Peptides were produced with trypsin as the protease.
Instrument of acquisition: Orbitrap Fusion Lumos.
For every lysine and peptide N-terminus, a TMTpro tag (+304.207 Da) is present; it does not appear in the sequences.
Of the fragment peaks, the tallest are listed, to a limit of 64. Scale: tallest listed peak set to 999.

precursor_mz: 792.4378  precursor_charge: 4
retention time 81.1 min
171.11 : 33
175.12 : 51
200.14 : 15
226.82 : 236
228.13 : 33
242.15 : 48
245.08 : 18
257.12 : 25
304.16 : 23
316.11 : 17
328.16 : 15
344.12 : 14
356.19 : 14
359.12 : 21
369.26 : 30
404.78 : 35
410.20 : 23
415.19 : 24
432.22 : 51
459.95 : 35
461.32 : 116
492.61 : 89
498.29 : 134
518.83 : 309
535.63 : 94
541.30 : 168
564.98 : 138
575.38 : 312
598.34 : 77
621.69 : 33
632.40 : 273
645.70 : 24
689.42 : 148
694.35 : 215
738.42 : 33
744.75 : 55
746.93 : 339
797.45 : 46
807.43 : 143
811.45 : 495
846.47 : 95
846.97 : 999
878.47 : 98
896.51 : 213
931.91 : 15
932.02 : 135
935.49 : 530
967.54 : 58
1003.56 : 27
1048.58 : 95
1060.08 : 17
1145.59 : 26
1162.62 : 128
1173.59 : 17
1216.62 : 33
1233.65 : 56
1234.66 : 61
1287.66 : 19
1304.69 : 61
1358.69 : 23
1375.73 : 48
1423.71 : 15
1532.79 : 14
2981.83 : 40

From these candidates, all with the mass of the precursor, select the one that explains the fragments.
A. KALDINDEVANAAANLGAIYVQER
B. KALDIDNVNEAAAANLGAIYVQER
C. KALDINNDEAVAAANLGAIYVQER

Answer: C
Looking at matched b and y ions, we get 22 for A, 21 for B and 26 for C.

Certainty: very strong
Peak identities:
  171.11 internal-AV
  175.12 y1
  200.14 internal-IN-28
  228.13 internal-IN
  242.15 internal-AVA
  245.08 internal-DE
  257.12 internal-AAN
  304.16 y2
  316.11 internal-DEA
  328.16 internal-AAAN
  344.12 internal-NND
  356.19 internal-ANLG
  359.12 internal-NDE
  369.26 b1^2+
  404.78 b2^2+
  415.19 y3-17
  432.22 y3
  461.32 b3^2+
  518.83 b4^2+
  575.38 b5^2+
  632.40 b6^2+
  689.42 b7^2+
  694.35 y5
  738.42 b8-17^2+
  746.93 b8^2+
  807.43 y6
  811.45 b9^2+
  846.97 b10^2+
  878.47 y7
  896.51 b11^2+
  932.02 b12^2+
  935.49 y8
  967.54 b13^2+
  1048.58 y9
  1060.08 b15^2+
  1145.59 y10-17
  1162.62 y10
  1216.62 y11-17
  1233.65 y11
  1234.66 y11 iso1
  1287.66 y12-17
  1304.69 y12
  1358.69 y13-17
  1375.73 y13